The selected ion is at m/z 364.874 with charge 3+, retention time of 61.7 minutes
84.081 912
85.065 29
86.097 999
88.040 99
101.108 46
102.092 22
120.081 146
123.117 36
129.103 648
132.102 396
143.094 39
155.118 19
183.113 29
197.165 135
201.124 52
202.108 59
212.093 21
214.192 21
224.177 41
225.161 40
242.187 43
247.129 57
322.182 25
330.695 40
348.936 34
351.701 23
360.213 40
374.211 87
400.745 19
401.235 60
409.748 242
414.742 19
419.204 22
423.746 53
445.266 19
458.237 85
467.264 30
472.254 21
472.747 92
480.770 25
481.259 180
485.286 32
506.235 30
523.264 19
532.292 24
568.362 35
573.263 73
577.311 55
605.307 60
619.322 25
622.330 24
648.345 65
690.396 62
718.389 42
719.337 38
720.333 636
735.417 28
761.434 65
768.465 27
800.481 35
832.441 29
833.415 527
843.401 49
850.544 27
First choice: KLFDRSVDL (0.99)
PTMs: none | Explained intensity: 57% | Cleavages seen: 5 of 8 | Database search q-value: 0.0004 | Source protein: Protein lin-37 homolog (LIN37, Q96GY3) | Position in protein: 98-106 | Taxon: Homo sapiens | Residues the ladder does not order: K1-L2, F3-R5
Peak labels:
132.102 y1
247.129 y2
242.187 b2
330.695 b5++
374.211 b6++
423.746 b7++
481.259 b8++
833.415 y7-H2O
224.177 b2-H2O
225.161 b2-NH3
322.182 b5-NH3++
414.742 b7-H2O++
472.254 b8-H2O++
472.747 b8-NH3++
101.108 a1
214.192 a2
419.204 FDR internal
458.237 DRSV internal
506.235 FDRS internal
532.292 LFDR internal
84.081 Imm-K-NH3
86.097 Imm-L/I
88.040 Imm-D
120.081 Imm-F

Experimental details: Sampled organism(s): Homo sapiens. The workflow contained no protease digestion step. MS used: orbitrap.